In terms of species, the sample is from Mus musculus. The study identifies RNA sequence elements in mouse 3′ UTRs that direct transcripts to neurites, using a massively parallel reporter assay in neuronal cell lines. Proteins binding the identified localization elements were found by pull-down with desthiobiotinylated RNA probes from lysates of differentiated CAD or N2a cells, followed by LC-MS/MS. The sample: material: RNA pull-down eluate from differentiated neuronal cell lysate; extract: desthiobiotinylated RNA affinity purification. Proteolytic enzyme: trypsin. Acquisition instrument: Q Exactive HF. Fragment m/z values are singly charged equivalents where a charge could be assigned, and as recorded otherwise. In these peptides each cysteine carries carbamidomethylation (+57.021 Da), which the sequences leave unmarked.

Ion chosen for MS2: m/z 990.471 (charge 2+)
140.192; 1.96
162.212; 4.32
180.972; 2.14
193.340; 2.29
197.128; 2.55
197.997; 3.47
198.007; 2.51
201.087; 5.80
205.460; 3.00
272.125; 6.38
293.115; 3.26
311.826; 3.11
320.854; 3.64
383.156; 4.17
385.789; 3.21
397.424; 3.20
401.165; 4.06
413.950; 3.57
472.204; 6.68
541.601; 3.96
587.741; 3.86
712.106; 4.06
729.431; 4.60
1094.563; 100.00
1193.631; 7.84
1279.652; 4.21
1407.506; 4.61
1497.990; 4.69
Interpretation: EAAEAEADVPVFQYVGER
Certainty: 0.90
Also possible: n/a
Molecular formula: C87H130N22O31
Share of listed intensity explained: 66%
Protein: RCC1-like G exchanging factor-like protein (Rcc1l, Q9CYF5)
Measured neutral mass: 1978.927 Da
Stretches of unproven order: E1-A2, E6-D8, P10-R18
Interpreted peaks:
internal VP 197.128
b2 201.087
b3 272.125
b4-H2O 383.156
b4 401.165
b5 472.204
y9 1094.563
y10 1193.631